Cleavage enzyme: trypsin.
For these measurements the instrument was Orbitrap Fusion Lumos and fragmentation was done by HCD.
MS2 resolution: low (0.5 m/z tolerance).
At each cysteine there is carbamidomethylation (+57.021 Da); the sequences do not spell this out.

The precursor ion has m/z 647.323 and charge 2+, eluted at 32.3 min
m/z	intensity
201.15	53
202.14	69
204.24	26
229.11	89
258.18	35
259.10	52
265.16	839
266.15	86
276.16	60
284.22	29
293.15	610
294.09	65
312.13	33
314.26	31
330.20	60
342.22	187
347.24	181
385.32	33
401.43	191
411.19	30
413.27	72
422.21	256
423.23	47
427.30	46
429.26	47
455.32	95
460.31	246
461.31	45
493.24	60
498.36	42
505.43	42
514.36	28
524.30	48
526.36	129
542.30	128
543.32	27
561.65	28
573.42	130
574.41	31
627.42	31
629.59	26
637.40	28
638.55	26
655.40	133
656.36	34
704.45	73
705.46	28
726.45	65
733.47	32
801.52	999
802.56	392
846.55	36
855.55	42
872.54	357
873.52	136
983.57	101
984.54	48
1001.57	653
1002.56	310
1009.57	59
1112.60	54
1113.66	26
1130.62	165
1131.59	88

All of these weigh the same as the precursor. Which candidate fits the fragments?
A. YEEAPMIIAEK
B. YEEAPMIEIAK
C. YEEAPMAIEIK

Best fit: A

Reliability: 0.99
Explained peaks: 801.52 = y7 | 265.16 = a2 | 1001.57 = y9 | 293.15 = b2 | 802.56 = y7+i | 872.54 = y8 | 1002.56 = y9+i | 422.21 = b3 | 460.31 = y4 | 401.43 = y7²⁺ | 347.24 = y3 | 1130.62 = y10 | 873.52 = y8+i | 573.42 = y5 | 983.57 = y9-H2O | 1131.59 = y10+i | 704.45 = y6 | 276.16 = y2 | 493.24 = b4 | 330.20 = y3-NH3 | 1112.60 = y10-H2O | 259.10 = y2-NH3 | 423.23 = b3+i | 461.31 = y4+i | 855.55 = y8-NH3 | 258.18 = y2-H2O | 574.41 = y5+i | 705.46 = y6+i